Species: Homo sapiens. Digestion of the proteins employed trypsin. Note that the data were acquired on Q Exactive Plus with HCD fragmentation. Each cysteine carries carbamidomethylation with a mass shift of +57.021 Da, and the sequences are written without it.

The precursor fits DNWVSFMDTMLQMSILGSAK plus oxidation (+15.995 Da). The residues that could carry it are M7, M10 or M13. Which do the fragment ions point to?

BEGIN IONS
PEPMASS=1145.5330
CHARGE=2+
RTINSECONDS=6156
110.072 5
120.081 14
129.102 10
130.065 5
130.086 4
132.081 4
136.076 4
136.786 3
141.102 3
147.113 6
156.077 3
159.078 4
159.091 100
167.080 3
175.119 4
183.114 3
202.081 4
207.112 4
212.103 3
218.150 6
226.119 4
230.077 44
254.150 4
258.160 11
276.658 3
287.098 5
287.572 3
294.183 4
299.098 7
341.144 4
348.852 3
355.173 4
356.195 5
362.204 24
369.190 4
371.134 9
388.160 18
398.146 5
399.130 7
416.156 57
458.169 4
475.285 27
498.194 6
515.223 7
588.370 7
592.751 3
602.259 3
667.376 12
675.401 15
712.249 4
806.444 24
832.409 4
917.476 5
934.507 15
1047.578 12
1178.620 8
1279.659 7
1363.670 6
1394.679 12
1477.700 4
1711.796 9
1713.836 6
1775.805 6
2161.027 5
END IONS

The site is M7: DNWVSFM(ox)DTMLQMSILGSAK. y_11 at 1178.620, y_12 at 1279.659 and y_13 at 1394.679 can be matched with the modification on M7, but not with it on M10. y_8 at 806.444, y_9 at 934.507 and y_13 at 1394.679 will fit M7 but will not fit M13.

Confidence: confident, 99%
Assigned peaks: 147.11 = y_1, 218.15 = y_2, 362.20 = y_4, 475.29 = y_5, 588.37 = y_6, 675.40 = y_7, 806.44 = y_8, 934.51 = y_9, 1047.58 = y_10, 1178.62 = y_11, 1279.66 = y_12, 1394.68 = y_13, 1775.81 = y_16, 230.08 = b_2, 416.16 = b_3, 515.22 = b_4, 602.26 = b_5, 129.10 = y_1-18, 130.09 = y_1-17, 917.48 = y_9-17, 398.15 = b_3-18, 399.13 = b_3-17, 498.19 = b_4-17, 202.08 = a_2, 388.16 = a_3, 120.08 = imm. F, 159.09 = imm. W